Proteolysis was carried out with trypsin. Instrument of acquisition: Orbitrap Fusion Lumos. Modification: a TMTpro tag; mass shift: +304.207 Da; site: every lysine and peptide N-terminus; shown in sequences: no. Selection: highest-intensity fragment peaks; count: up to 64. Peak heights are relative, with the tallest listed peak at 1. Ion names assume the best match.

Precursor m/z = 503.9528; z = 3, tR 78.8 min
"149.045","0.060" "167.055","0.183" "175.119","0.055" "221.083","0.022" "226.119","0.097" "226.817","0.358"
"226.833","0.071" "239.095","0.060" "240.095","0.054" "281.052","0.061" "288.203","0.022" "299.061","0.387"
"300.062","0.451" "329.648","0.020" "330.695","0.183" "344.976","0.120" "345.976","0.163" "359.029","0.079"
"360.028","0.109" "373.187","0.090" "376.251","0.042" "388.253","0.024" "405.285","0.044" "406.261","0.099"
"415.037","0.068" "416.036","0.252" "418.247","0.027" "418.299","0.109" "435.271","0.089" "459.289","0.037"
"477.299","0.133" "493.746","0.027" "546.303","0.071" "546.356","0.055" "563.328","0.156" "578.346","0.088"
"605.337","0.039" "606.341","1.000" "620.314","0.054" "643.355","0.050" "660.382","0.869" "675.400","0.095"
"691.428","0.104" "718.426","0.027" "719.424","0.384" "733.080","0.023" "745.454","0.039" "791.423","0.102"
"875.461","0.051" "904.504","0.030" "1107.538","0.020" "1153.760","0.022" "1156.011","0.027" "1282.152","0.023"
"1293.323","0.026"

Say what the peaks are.
175.119 = y(1), 226.119 = int(PQ), 288.203 = y(2), 330.695 = y(5)²⁺, 373.187 = int(PQF), 406.261 = b(1), 418.247 = y(3)-NH3, 435.271 = y(3), 459.289 = b(2)-H2O, 477.299 = b(2), 546.303 = y(4)-NH3, 563.328 = y(4), 578.346 = a(3), 606.341 = b(3), 643.355 = y(5)-NH3, 660.382 = y(5), 691.428 = a(4), 719.424 = b(4), 791.423 = y(6), 904.504 = y(7)

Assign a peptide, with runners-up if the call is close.
1. TAEIMPQFLR: 99%

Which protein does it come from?
Putative polysaccharide deacetylase (Bd3279, Q6MI90), residues 341 to 350.

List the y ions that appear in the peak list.
y1, y2, y3, y4, y5, y6 and y7.

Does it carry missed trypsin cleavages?
No site was missed.

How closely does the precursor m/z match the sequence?
Since the calculated m/z is 503.9521, the error works out to +1.3 ppm.